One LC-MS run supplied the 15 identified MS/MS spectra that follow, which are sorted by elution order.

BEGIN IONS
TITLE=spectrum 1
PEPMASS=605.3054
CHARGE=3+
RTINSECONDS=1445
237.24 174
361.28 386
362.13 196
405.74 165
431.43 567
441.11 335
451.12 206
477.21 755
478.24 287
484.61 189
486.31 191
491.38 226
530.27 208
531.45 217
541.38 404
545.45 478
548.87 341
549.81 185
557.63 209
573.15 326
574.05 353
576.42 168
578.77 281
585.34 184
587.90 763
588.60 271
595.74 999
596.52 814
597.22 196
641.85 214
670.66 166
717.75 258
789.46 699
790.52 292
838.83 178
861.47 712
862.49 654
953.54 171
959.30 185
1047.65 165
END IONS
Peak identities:
530.27  y6
861.47  y9 +PAY
431.43  y9++
1047.65  y11 +AD
588.60  y12++ +K
789.46  y16++
838.83  y17++ +V
953.54  b9
477.21  b9++
237.24  b2 or y5++
Candidate: HVANC[Carbamidomethyl]GKADPAYGAGVAR
Estimated probability: 0.90
Precursor neutral mass: 1812.894 Da

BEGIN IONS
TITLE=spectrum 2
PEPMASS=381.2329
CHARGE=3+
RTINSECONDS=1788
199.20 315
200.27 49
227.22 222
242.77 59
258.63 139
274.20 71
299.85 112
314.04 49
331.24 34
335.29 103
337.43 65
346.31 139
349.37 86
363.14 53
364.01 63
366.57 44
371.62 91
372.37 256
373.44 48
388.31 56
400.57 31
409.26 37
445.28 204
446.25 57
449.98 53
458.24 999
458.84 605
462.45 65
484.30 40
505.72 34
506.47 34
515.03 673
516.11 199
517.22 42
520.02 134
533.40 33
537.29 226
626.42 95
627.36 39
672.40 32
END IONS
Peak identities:
274.20  y2 +VR
388.31  y3 +N
445.28  y4 +G
258.63  y5++ +A
672.40  y7 +GV
458.24  y9++ +DK
515.03  y10++ +L
227.22  b2 +LL
626.42  b6
349.37  b7++ +A
484.30  b10++ +GNV
199.20  a2
446.25  y4 isotope
627.36  b6 isotope
Candidate: LLDKGVAGNVR
Estimated probability: 0.99
Precursor neutral mass: 1140.677 Da

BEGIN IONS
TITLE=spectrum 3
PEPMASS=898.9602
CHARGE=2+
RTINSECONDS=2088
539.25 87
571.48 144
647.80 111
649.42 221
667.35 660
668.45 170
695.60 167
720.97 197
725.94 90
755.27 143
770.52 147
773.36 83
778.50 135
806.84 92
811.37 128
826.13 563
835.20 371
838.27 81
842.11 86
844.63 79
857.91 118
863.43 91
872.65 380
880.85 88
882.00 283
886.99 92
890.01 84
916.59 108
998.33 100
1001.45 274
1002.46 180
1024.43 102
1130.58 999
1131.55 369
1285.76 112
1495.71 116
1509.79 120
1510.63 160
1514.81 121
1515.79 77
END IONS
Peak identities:
667.35  y6
1024.43  y9 +VEE
720.97  y12++ +RFI
806.84  y14++ +GD
773.36  b7
872.65  b8 +V
1001.45  b9 +E
1130.58  b10 +E
826.13  b15++
649.42  y6-H2O
755.27  b7-H2O
1495.71  b14-H2O
844.63  a8
778.50  y13++ or y7-H2O
890.01  prec-H2O++
668.45  y6 isotope
1002.46  b9 isotope
1131.55  b10 isotope
Candidate: SPGDRFIVEEPGTQHK
Estimated probability: 0.99
Precursor neutral mass: 1795.906 Da

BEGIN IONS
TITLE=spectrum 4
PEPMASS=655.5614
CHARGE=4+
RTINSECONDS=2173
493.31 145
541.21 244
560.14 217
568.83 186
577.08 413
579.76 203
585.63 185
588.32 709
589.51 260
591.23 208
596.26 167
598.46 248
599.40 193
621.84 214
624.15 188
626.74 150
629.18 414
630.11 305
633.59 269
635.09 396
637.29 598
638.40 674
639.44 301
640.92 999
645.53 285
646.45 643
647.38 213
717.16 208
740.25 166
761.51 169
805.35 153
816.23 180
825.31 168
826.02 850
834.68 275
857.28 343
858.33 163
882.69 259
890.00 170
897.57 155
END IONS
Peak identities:
588.32  y6
857.28  b8
629.18  b12++
761.51  b14++ +HK
825.31  y15++ or b23+++
589.51  y6 isotope
858.33  b8 isotope
Candidate: HQNM[Oxidation]AGSDIGDNHKEYFAGEAALK
Estimated probability: 0.90
Precursor neutral mass: 2618.216 Da

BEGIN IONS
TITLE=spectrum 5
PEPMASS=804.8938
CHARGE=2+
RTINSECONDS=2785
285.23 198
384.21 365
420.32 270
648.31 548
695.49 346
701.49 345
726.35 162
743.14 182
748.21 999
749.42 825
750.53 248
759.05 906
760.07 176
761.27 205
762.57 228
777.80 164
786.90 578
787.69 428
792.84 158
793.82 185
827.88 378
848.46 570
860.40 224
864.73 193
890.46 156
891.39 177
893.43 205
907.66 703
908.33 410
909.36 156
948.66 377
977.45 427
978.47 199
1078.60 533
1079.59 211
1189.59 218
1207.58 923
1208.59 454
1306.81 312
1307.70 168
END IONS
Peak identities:
420.32  y4
648.31  y6 +DI
749.42  y7 +T
848.46  y8 +V
977.45  y9 +E
1078.60  y10 +T
1207.58  y11 +E
1306.81  y12 +V
748.21  y14++ +ST
761.27  b7
860.40  b8 +V
1189.59  b11 +TDI
285.23  b3-H2O
384.21  b4-H2O
750.53  y7 isotope
978.47  y9 isotope
1079.59  y10 isotope
1208.59  y11 isotope
1307.70  y12 isotope
Candidate: NSTVETEVTDIDSAK
Estimated probability: 0.99
Precursor neutral mass: 1607.773 Da

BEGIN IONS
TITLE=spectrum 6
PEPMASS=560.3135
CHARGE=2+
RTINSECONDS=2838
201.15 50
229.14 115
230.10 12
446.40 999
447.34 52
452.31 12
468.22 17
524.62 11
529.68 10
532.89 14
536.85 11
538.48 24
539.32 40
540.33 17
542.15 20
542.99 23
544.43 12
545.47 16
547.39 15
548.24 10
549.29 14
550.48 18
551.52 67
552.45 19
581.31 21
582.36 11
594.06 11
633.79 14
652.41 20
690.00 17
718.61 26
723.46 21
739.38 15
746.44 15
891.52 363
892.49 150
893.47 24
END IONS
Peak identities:
452.31  y4
539.32  y5 +S
652.41  y6 +L
723.46  y7 +A
891.52  y9 +PA
446.40  y9++
229.14  b2 +VE
581.31  b6
201.15  a2
551.52  prec-H2O++
540.33  y5 isotope
582.36  b6 isotope
892.49  y9 isotope
Candidate: VEPAALSASFK
Estimated probability: 0.99
Precursor neutral mass: 1118.612 Da

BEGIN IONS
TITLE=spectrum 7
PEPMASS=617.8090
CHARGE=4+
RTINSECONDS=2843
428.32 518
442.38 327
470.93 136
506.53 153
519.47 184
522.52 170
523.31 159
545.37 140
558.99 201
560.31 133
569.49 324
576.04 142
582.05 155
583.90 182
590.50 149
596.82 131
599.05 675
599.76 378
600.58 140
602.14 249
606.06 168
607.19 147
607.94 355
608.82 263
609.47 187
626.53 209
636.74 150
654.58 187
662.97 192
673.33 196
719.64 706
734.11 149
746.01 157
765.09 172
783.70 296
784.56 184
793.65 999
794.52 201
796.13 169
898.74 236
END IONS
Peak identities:
599.05  y11++
662.97  y12++ +Q
793.65  y15++ +GGF
898.74  y17++ +PL
545.37  b4
673.33  b5 +Q
636.74  b11++
442.38  b7++ or y12+++
470.93  b8++ or y8++
765.09  y14++ or b14++
Candidate: M[Oxidation]M[Oxidation]IHQPLGGFQGQASDIEIHAR
Estimated probability: 0.90
Precursor neutral mass: 2467.207 Da

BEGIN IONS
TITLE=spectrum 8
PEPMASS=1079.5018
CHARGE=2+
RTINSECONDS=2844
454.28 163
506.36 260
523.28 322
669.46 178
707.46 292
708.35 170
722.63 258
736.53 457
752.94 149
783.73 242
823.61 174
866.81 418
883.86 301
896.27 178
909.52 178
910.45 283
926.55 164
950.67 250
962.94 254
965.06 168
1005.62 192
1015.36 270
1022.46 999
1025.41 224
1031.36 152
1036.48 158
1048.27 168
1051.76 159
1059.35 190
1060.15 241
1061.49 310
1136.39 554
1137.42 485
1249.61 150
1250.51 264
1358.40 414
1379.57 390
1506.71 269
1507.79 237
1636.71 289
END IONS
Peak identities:
707.46  y6
950.67  y9 +GAD
1136.39  y11 +GE
1249.61  y12 +L
1506.71  y15 +GAE
523.28  b5
909.52  b9
1022.46  b10 +L
883.86  b18++
506.36  b5-NH3
1005.62  b10-NH3
1061.49  b11-H2O
708.35  y6 isotope
1137.42  y11 isotope
1507.79  y15 isotope
Candidate: ANSHLEGAELGEGADC[Carbamidomethyl]GPFAR
Estimated probability: 0.90
Precursor neutral mass: 2156.989 Da

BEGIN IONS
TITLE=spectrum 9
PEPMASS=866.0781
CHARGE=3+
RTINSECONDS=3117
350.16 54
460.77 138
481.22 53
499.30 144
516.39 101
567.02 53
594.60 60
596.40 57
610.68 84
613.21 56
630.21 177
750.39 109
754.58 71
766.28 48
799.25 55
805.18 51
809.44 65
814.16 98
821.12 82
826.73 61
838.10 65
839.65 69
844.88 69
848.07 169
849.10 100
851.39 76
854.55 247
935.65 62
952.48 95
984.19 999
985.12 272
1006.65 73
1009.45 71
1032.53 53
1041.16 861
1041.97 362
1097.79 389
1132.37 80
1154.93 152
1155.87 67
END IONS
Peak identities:
750.39  y7
460.77  y9++ +GL
1132.37  y11 +PD
567.02  y11++
610.68  y12++ +S
814.16  y15++ +M[Oxidation]FN
935.65  y17++ +QN
984.19  y18++ +P
1041.16  y19++ +N
1097.79  y20++ +I
1154.93  y21++ +N
799.25  y22+++ +S
516.39  b6
630.21  b7 +N
499.30  b6-NH3
613.21  b7-NH3
952.48  b19++ or b10-NH3
Candidate: GGSSNINPQNM[Oxidation]FNSPDGLGFDKAGR
Estimated probability: 0.90
Precursor neutral mass: 2595.212 Da

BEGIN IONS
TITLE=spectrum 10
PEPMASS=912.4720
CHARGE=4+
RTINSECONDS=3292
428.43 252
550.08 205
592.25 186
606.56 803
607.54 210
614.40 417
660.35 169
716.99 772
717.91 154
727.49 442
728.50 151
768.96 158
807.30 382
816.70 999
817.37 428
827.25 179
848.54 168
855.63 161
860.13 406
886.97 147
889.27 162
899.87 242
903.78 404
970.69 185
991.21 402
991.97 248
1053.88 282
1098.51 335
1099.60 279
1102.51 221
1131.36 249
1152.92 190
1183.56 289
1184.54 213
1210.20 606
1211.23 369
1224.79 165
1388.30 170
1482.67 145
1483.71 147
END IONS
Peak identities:
614.40  y4
727.49  y5 +I
855.63  y6 +K
428.43  y6++
970.69  y7 +D
1098.51  y9 +GA
606.56  y10++ +L
716.99  y18+++
816.70  y21+++ +SPD
991.21  y26+++
660.35  b6-NH3
1183.56  b11-NH3
1482.67  b14-NH3
728.50  y5 isotope
1099.60  y9 isotope
1184.54  b11-NH3 isotope
1483.71  b14-NH3 isotope
Candidate: QQSPHVHSAVESPDGRYVFAQDLGADKIYIYR
Estimated probability: 0.90
Precursor neutral mass: 3645.859 Da

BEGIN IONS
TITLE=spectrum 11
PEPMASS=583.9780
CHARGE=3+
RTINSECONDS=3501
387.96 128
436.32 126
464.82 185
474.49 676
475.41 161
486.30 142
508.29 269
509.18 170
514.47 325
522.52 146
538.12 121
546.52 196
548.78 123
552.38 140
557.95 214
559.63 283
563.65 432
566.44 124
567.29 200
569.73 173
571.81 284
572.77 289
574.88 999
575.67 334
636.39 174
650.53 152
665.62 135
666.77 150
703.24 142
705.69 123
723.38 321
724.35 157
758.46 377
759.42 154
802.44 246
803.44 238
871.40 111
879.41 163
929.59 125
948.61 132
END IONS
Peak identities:
508.29  y4
636.39  y5 +Q
723.38  y6 +S
879.41  y8 +GV
546.52  y10++ +VI
758.46  b7
436.32  b8++ +I
464.82  b9++ +G
514.47  b10++ +V
557.95  b11++ +S
650.53  b13++ +QG
548.78  b11-H2O++
724.35  y6 isotope
759.42  b7 isotope
Candidate: ALVNNM[Oxidation]VIGVSQGFER
Estimated probability: 0.90
Precursor neutral mass: 1748.912 Da

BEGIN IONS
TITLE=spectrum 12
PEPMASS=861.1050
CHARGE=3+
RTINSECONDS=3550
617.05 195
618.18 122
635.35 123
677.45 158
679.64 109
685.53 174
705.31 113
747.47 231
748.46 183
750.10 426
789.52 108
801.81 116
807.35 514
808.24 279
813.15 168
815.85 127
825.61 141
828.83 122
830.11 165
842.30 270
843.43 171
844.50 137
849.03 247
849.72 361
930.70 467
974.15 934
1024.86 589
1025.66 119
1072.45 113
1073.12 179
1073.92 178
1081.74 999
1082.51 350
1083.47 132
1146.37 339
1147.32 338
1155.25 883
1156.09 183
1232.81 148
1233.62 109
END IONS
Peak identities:
1232.81  y10
685.53  y11++ +H
750.10  y12++ +E
807.35  y13++ +D
930.70  y15++ +FV
974.15  y16++ +S
1024.86  y17++ +T
1081.74  y18++ +N
1155.25  y19++ +F
635.35  b6
705.31  b7-NH3
1233.62  y10 isotope
Candidate: SGQFNTSFVDEHPELLNYSIKR
Estimated probability: 0.90
Precursor neutral mass: 2580.293 Da

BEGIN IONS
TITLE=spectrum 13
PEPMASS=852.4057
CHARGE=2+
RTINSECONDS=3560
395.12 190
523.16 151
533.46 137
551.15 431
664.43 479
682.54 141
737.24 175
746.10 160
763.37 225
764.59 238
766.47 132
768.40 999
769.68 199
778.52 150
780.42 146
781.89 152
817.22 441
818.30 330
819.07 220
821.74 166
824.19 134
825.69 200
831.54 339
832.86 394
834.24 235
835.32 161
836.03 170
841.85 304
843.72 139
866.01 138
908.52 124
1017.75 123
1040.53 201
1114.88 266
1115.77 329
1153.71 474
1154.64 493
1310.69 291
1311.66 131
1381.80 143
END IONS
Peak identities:
664.43  y5
763.37  y6 +V
395.12  b3 +C[Carbamidomethyl]YA
1040.53  b9
523.16  a5
551.15  y4 or b5
1153.71  y9 or b10
843.72  prec-H2O++
Candidate: C[Carbamidomethyl]YAGVYQVVIEDC[Carbamidomethyl]K
Estimated probability: 0.90
Precursor neutral mass: 1702.797 Da

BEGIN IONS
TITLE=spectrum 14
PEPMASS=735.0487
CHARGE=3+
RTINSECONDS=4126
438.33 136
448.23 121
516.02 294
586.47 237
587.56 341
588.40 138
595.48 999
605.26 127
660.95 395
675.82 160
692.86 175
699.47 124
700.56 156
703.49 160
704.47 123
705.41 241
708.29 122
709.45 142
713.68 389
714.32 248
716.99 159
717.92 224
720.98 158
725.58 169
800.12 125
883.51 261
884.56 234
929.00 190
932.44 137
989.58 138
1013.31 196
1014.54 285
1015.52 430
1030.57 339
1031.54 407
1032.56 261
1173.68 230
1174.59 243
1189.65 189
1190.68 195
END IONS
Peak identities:
605.26  y6
932.44  y9 +PMV
989.58  y10 +G
1173.68  y12 +PS
587.56  y12++
660.95  y13++ +M[Oxidation]
883.51  b8
1030.57  b9 +M[Oxidation]
516.02  b9++
800.12  b15++
725.58  y14-H2O++
675.82  b13-H2O++
Candidate: FGHLPALFM[Oxidation]PSGPMVSGLSNK
Estimated probability: 0.85
Not ruled out: FGHLPALFMPSGPM[Oxidation]VSGLSNK (confidence 0.05)
The peaks do not settle the modification site.
Precursor neutral mass: 2202.124 Da

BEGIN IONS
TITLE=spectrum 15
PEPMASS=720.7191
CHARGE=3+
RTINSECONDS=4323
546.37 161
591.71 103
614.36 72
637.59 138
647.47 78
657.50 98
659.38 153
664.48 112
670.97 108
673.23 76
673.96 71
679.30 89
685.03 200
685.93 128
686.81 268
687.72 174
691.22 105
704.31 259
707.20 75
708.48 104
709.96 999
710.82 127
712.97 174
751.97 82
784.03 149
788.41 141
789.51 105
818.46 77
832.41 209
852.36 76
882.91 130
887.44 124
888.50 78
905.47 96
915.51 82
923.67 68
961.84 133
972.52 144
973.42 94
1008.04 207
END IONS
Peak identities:
546.37  y5
659.38  y6 +L
788.41  y7 +E
887.44  y8 +V
647.47  y12++
637.59  b12++
686.81  b13++ +V
915.51  b17++
888.50  y8 isotope
Candidate: GMPHAIFIEGGYVELSQLAK
Estimated probability: 0.90
Precursor neutral mass: 2159.135 Da

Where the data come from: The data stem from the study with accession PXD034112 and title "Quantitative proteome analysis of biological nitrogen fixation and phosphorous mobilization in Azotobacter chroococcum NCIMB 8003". Conditions of this sample: organism: Azotobacter chroococcum; strain: NCIMB 8003; material: cells. Cleaved with trypsin. Instrument = Orbitrap Fusion; fragmentation = CID. Expect fragment mass errors of up to 0.5 m/z.